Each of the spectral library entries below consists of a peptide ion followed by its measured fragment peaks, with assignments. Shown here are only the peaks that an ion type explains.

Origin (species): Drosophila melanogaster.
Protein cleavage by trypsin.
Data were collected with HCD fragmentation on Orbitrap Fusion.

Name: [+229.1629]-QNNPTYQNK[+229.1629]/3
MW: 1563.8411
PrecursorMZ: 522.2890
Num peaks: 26
136.076 90 Imm-Y
171.113 16 internal PT-28
181.097 22 internal PT-18
199.107 4 internal PT
230.170 67 cleaved tag
330.233 6 a1
358.228 24 b1
376.275 50 y1
444.276 6 a2
472.271 50 b2
473.294 8 y2-17
490.318 55 y2
558.319 26 a3
569.287 14 b3-17
586.314 100 b3
600.368 5 y3-18
601.350 28 y3-17
618.376 42 y3
683.368 5 b4
756.419 7 a5
764.410 4 y4-17
766.403 23 b5-18
767.391 4 b5-17
781.440 30 y4
784.416 14 b5
882.488 4 y5
Confidence in the match: 0.99

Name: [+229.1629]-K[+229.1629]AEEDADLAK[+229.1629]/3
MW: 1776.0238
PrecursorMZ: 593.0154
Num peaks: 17
230.169 100 cleaved tag
294.217 5 b1(2+)
376.275 38 y1
394.257 9 b3(2+)
447.312 28 y2
458.780 5 b4(2+)
516.292 43 b5(2+)
551.811 7 b6(2+)
560.397 25 y3
587.427 5 b1
609.324 72 b7(2+)
665.867 10 b8(2+)
675.420 8 y4
701.383 7 b9(2+)
746.460 16 y5
1031.576 8 b5
1217.640 15 b7
Confidence in the match: 0.99